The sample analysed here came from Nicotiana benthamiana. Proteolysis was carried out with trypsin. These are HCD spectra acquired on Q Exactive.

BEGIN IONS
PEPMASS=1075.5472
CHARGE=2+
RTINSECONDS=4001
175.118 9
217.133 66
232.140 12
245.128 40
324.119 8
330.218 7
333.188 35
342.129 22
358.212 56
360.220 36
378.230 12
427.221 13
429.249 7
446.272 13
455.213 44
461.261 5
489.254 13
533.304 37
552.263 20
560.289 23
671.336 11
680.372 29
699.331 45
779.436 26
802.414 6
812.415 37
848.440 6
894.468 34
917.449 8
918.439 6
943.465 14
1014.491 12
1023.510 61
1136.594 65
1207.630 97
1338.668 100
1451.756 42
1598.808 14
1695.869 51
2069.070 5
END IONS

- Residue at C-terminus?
  It is arginine (R).

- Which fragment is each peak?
  - 175.118: y1
- 232.140: y2
- 333.188: y3
- 446.272: y4
- 533.304: y5
- 680.372: y6
- 779.436: y7
- 894.468: y8
- 1023.510: y9
- 1136.594: y10
- 1207.630: y11
- 1338.668: y12
- 1451.756: y13
- 1598.808: y14
- 1695.869: y15
- 848.440: y15^2+
- 342.129: b3
- 455.213: b4
- 552.263: b5
- 699.331: b6
- 812.415: b7
- 943.465: b8
- 1014.491: b9
- 429.249: y4-NH3
- 560.289: y10-NH3^2+
- 324.119: b3-H2O
- 671.336: a6
- 217.133: internal PF-CO
- 245.128: internal PF
- 358.212: internal LPF
- 489.254: internal PFLM

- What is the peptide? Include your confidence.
  (pyro)-QTELPFLMAIEDVFSITGR
Certainty: 99%